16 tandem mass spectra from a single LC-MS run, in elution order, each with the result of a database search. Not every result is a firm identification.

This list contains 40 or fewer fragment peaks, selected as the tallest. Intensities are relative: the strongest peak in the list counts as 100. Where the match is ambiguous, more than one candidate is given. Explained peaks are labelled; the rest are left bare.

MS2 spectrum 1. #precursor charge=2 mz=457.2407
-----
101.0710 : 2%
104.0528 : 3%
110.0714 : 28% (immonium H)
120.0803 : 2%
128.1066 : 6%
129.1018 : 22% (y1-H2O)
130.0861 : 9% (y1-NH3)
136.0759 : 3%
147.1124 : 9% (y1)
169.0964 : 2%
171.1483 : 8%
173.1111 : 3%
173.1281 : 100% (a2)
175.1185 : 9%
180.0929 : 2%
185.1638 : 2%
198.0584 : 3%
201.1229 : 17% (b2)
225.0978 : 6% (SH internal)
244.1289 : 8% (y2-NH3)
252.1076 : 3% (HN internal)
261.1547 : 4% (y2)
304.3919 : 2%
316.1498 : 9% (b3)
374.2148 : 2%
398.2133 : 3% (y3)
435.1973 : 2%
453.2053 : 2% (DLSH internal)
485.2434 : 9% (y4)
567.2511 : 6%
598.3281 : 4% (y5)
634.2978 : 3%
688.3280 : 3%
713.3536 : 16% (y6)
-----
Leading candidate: SLDLSHNK
ID confidence: strong
Alternative assignments: nothing close
Bond coverage: 6 of 7
Measured neutral mass: 912.467 Da

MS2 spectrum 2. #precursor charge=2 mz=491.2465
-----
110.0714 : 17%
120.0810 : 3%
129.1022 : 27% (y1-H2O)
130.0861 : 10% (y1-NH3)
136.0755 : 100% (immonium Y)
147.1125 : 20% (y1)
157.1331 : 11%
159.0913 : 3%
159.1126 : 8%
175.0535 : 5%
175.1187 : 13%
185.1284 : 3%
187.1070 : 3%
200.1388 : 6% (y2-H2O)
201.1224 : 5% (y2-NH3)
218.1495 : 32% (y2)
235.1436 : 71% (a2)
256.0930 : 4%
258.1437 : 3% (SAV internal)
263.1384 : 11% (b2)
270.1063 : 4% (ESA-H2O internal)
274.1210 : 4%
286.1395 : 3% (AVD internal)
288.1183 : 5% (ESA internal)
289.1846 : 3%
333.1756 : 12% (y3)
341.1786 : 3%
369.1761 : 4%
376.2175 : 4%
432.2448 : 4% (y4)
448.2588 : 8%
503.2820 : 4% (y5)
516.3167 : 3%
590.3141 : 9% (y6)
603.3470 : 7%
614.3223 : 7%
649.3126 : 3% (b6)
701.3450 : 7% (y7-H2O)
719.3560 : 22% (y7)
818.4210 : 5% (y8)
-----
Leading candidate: YVESAVDAK
ID confidence: very strong
Alternative assignments: nothing close
Bond coverage: 8 of 8
Measured neutral mass: 980.478 Da

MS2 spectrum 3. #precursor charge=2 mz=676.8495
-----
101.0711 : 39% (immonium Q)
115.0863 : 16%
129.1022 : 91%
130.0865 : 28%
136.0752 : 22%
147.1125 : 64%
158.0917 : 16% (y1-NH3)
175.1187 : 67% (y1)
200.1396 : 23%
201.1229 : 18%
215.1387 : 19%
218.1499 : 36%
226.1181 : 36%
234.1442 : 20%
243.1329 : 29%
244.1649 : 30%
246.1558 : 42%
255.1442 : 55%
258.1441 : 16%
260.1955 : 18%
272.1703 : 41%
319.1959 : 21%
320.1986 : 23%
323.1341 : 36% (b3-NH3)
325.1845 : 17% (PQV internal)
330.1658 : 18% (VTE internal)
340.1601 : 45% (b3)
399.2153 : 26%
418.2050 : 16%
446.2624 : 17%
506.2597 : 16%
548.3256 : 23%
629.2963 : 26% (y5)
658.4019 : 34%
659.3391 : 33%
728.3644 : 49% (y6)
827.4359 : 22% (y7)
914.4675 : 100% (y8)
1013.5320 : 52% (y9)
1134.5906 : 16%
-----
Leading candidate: NPQVSVVTEHSR
ID confidence: very strong
Alternative assignments: nothing close
Bond coverage: 6 of 11
Measured neutral mass: 1351.684 Da

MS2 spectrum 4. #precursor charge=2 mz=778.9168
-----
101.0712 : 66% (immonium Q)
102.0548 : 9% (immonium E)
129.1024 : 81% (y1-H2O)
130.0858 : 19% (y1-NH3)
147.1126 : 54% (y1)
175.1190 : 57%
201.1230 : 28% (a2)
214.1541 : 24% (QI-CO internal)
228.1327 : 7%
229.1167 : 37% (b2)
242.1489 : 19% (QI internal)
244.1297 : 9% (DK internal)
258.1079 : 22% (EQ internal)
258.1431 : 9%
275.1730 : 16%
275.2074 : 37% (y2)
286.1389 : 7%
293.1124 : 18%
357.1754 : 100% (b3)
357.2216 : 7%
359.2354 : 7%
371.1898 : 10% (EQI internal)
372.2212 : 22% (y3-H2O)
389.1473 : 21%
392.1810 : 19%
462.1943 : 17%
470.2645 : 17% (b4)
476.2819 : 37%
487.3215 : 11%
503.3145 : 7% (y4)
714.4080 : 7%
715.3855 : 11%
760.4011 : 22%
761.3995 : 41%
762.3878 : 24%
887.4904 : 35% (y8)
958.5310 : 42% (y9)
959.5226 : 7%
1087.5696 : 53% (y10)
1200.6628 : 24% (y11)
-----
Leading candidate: VEQIEAGQAQIDKK
ID confidence: very strong
Alternative assignments: nothing close
Bond coverage: 8 of 13
Measured neutral mass: 1555.819 Da

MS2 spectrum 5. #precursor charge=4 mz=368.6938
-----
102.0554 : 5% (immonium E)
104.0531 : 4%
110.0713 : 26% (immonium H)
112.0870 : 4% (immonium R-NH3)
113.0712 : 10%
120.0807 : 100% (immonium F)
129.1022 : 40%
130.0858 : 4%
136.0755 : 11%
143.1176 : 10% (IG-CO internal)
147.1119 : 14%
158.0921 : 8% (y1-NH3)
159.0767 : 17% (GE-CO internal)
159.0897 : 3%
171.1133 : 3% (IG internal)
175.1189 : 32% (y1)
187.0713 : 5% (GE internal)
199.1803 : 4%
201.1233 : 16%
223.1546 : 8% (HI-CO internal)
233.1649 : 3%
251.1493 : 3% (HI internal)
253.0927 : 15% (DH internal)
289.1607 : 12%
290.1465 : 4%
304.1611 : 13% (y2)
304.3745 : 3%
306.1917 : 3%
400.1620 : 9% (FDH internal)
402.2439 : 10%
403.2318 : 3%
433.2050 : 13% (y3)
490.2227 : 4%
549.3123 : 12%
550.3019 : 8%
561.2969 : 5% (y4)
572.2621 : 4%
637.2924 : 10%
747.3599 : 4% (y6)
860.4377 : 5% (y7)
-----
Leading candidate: VFDHIIGEKEER
ID confidence: very strong
Alternative assignments: nothing close
Bond coverage: 6 of 11
Measured neutral mass: 1470.746 Da

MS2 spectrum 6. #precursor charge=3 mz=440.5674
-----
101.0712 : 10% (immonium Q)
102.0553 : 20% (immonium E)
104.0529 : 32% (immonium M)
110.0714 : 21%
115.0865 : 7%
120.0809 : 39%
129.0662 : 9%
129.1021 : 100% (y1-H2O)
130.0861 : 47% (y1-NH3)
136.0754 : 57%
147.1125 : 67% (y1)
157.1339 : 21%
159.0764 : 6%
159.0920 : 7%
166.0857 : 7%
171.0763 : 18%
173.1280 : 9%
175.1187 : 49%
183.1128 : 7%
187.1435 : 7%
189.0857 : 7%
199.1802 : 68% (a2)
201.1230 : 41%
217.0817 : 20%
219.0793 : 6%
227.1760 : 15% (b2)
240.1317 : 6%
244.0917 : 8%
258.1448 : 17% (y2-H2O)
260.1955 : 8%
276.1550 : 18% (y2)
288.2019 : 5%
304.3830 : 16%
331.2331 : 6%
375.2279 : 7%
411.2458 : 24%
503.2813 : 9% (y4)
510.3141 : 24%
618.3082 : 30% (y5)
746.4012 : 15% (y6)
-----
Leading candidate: LLTDMKDQVEK
ID confidence: very strong
Alternative assignments: nothing close
Bond coverage: 6 of 10
Measured neutral mass: 1318.680 Da

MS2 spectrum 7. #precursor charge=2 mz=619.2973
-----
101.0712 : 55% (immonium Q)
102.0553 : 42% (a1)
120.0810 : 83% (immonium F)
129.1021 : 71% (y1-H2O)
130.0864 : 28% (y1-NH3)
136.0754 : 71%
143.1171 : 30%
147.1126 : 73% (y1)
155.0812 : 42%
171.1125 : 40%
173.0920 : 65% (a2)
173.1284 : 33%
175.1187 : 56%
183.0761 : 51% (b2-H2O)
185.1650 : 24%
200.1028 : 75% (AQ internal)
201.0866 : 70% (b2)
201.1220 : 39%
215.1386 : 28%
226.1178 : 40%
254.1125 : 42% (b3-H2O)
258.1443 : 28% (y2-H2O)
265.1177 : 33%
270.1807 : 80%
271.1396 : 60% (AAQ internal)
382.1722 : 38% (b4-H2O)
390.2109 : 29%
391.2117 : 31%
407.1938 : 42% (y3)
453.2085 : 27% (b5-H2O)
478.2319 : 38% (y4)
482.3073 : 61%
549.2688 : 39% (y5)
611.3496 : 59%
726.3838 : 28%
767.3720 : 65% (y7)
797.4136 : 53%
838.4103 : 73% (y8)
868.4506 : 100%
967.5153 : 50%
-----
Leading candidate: EAAQAFAAAMEK
ID confidence: very strong
Alternative assignments: nothing close
Bond coverage: 7 of 11
Measured neutral mass: 1236.580 Da

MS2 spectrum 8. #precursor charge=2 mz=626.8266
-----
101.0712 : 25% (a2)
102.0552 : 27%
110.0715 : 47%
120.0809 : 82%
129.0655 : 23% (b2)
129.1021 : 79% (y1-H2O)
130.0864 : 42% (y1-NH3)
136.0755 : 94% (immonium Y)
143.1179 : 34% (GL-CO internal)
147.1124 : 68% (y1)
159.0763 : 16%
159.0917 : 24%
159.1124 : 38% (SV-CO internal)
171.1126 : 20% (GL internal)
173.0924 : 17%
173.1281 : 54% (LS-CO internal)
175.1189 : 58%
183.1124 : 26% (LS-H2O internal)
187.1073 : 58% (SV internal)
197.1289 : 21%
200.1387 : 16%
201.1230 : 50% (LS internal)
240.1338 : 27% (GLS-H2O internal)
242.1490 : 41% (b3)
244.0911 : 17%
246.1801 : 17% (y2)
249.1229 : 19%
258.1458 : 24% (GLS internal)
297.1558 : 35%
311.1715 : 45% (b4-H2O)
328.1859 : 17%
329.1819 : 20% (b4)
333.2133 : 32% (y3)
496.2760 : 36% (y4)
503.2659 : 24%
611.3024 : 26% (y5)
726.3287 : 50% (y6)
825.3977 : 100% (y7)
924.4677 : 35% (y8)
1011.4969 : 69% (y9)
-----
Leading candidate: AGLSVVDDYSVK
ID confidence: very strong
Alternative assignments: nothing close
Bond coverage: 10 of 11
Measured neutral mass: 1251.639 Da

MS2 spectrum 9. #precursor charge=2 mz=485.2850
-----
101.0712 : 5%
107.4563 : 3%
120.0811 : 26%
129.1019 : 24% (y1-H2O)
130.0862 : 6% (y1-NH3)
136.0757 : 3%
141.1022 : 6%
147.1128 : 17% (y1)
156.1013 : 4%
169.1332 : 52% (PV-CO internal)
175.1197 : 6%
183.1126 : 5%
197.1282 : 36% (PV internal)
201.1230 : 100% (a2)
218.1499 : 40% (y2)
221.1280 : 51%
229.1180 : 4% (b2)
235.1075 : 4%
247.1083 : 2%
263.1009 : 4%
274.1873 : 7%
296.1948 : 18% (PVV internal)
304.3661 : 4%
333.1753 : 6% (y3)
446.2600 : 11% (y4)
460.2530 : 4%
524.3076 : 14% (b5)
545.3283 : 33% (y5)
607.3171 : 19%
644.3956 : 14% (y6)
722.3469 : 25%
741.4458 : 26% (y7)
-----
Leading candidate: DIPVVLDAK
ID confidence: very strong
Alternative assignments: nothing close
Bond coverage: 7 of 8
Measured neutral mass: 968.555 Da

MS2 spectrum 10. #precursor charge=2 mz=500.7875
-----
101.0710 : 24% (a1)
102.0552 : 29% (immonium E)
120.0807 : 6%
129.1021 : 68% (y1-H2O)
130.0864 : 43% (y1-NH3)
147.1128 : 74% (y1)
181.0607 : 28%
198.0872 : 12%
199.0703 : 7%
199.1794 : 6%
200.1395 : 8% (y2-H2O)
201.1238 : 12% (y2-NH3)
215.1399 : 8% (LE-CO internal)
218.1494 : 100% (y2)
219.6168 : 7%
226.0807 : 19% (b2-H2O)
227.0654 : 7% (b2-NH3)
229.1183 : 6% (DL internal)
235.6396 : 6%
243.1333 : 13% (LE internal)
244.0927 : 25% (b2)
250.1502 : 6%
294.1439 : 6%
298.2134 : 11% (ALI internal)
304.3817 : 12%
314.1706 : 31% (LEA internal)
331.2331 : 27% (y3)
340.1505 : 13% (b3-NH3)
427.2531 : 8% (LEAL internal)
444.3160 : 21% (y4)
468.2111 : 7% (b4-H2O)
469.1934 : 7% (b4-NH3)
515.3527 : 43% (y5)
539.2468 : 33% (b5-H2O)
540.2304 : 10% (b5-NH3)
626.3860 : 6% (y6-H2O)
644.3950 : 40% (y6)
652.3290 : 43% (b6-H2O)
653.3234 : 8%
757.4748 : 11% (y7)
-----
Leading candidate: QDLEALIAK
ID confidence: very strong
Alternative assignments: nothing close
Bond coverage: 7 of 8
Measured neutral mass: 999.560 Da

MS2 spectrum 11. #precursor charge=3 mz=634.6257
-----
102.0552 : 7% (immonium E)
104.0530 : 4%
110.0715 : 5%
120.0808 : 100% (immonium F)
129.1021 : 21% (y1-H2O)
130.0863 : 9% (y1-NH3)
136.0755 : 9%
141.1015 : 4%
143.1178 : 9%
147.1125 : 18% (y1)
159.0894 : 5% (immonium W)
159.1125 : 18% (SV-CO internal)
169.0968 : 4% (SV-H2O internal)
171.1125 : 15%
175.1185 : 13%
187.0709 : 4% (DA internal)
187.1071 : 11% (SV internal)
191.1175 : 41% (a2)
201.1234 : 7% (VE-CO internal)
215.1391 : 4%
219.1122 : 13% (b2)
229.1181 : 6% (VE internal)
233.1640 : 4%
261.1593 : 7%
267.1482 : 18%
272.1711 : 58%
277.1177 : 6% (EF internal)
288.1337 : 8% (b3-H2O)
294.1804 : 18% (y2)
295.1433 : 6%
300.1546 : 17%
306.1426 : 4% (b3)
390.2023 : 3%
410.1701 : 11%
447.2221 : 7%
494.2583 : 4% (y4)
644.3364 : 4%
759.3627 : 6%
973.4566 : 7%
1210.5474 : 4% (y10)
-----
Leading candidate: AFSVESAGSWDRDAEFK
ID confidence: strong
Alternative assignments: nothing close
Bond coverage: 6 of 16
Measured neutral mass: 1900.855 Da

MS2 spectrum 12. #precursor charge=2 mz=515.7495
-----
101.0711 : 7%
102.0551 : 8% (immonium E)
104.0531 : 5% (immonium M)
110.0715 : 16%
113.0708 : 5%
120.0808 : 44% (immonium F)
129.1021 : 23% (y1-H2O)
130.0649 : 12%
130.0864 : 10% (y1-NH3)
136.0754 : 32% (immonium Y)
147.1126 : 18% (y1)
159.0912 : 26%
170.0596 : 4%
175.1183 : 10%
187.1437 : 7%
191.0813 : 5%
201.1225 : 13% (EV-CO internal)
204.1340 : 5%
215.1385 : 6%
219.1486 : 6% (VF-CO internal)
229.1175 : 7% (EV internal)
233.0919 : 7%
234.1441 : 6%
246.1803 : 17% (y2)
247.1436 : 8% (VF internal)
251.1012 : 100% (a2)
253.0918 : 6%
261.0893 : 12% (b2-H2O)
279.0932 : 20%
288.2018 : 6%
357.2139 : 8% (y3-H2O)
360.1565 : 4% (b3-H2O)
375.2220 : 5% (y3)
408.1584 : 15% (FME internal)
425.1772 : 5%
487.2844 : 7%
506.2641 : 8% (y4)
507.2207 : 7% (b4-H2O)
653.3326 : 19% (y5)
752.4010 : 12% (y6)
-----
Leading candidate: DYVFMEVK
ID confidence: very strong
Alternative assignments: nothing close
Bond coverage: 6 of 7
Measured neutral mass: 1029.484 Da

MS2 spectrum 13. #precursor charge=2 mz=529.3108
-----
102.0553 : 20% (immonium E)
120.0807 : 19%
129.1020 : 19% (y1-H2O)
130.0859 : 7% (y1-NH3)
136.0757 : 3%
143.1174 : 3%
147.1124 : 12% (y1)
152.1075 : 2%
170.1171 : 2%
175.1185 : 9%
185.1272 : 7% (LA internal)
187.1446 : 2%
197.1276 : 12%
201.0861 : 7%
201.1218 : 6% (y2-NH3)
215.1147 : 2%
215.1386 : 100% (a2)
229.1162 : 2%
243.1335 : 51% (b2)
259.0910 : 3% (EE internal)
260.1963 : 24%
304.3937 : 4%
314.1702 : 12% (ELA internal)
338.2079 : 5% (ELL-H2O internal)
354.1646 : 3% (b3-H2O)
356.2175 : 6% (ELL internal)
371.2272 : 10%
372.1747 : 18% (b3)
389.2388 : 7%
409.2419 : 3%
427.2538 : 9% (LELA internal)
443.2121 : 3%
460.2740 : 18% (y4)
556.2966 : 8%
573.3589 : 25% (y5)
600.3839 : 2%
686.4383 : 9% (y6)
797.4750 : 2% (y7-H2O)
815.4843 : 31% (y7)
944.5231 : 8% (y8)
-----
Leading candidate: LEELLELAK
ID confidence: strong
Alternative assignments: nothing close
Bond coverage: 6 of 8
Measured neutral mass: 1056.607 Da

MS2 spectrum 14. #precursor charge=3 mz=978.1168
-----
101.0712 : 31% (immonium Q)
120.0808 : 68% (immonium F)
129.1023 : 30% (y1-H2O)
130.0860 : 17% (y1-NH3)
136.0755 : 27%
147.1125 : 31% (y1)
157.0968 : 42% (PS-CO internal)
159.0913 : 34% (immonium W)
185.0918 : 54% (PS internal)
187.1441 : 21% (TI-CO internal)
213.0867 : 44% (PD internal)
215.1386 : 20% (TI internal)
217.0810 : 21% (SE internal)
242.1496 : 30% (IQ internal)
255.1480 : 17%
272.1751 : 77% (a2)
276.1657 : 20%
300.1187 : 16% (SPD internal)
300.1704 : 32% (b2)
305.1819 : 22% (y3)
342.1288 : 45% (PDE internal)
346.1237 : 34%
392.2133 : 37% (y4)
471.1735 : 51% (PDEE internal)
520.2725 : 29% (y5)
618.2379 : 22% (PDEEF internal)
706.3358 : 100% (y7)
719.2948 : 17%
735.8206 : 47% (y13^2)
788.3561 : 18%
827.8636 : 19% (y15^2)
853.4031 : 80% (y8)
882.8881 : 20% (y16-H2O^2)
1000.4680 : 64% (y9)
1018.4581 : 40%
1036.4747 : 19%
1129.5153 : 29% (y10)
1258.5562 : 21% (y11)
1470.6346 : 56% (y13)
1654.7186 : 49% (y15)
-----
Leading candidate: WISEGSEFTIQPSPDEEFFGEQSGTK
ID confidence: strong
Alternative assignments: nothing close
Bond coverage: 12 of 25
Measured neutral mass: 2931.329 Da

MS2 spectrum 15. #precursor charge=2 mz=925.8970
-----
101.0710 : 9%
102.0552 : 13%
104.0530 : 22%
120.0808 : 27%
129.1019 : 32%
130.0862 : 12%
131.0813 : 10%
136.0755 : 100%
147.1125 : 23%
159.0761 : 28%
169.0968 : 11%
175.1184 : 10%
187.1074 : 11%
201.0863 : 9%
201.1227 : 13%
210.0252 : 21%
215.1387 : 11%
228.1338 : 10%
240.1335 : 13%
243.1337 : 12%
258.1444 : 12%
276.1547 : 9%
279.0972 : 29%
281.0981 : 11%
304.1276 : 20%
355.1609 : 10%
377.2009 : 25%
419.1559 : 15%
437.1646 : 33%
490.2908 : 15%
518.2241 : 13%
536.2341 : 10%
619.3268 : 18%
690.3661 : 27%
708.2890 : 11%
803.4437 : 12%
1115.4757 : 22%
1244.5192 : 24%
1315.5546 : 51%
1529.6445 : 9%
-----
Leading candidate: no confident match
Measured neutral mass: 1849.779 Da

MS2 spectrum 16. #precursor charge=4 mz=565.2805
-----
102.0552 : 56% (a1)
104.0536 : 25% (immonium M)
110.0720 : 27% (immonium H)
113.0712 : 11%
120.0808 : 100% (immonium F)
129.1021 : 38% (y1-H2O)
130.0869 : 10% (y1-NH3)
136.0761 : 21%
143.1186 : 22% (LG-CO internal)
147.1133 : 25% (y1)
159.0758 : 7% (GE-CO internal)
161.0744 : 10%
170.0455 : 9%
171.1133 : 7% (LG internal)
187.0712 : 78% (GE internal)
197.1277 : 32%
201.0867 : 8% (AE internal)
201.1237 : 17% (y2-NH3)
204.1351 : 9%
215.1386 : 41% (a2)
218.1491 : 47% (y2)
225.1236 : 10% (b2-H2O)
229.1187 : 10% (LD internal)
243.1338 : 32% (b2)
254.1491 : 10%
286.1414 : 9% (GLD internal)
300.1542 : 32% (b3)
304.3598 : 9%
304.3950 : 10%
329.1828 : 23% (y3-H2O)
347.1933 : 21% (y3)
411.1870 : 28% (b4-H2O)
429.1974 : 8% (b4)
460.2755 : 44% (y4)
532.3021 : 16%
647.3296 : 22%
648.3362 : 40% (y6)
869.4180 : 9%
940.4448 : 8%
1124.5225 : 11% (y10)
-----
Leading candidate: ELGELAGLDVHEFAEGMLEAK
ID confidence: strong
Alternative assignments: nothing close
Bond coverage: 9 of 20
Measured neutral mass: 2257.093 Da

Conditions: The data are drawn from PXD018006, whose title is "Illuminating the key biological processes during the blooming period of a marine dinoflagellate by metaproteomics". Species: Prorocentrum donghaiense. Experimental condition: material: cells (field phytoplankton); setting: coastal sea, dinoflagellate bloom area; extract: tryptic peptides, high-pH reversed-phase fraction. The digesting enzyme was trypsin. Which instrument and fragmentation? Q Exactive HF and HCD.